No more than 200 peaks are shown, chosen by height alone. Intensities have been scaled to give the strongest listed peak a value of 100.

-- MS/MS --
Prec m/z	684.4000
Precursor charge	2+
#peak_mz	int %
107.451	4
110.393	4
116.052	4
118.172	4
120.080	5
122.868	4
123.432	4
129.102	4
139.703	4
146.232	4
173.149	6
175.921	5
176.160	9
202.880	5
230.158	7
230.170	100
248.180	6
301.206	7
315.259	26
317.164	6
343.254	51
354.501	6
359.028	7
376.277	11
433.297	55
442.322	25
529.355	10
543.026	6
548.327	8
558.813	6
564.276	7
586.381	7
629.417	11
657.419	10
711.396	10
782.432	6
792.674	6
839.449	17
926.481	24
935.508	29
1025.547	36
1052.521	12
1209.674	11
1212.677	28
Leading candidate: [+229.1629]-IVSGAYDGK[+229.1629] (prob. 99%)
Matched intensity: 71%
Neutral mass: 1366.785 Da
Stretches of unproven order: none
Assignments:
230.170  whole tag
315.259  a1+
343.254  b1+
376.277  y1+
433.297  y2+
442.322  b2+
529.355  b3+
548.327  y3+
586.381  b4+
629.417  a5+
657.419  b5+
711.396  y4+
782.432  y5+
839.449  y6+
926.481  y7+
935.508  b7+
1025.547  y8+

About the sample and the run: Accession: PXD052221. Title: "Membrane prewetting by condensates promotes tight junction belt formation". Source organism: Canis lupus familiaris. Sample conditions: strain: MDCK-II. Proteins were digested with trypsin. Data were collected on Orbitrap Fusion Lumos.